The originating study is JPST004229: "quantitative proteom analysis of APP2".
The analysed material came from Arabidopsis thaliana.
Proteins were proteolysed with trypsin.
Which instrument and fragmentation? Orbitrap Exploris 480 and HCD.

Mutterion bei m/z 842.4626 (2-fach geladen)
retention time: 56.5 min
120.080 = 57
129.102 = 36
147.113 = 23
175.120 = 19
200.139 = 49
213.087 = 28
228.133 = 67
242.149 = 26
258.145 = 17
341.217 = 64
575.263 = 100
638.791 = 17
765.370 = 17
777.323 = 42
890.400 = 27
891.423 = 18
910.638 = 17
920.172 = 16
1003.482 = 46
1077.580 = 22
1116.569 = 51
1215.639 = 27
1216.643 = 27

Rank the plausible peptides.
- NLLQVLLISDPDTDK: 0.99

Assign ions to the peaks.
129.10 -> y1-H2O | 147.11 -> y1 | 200.14 -> a2 | 213.09 -> internal-DP | 228.13 -> b2 | 242.15 -> internal-LQ | 341.22 -> b3 | 575.26 -> y5 | 777.32 -> y7 | 890.40 -> y8 | 1003.48 -> y9 | 1116.57 -> y10 | 1215.64 -> y11 | 1216.64 -> y11 13C

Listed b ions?
b2 and b3.

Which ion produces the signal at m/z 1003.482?
m/z 1003.482 is due to y9, that is, the last 9 residues (LISDPDTDK), charge 1+.

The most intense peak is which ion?
The identity of the m/z 575.263 peak is y5: the last 5 residues (PDTDK), charge 1+.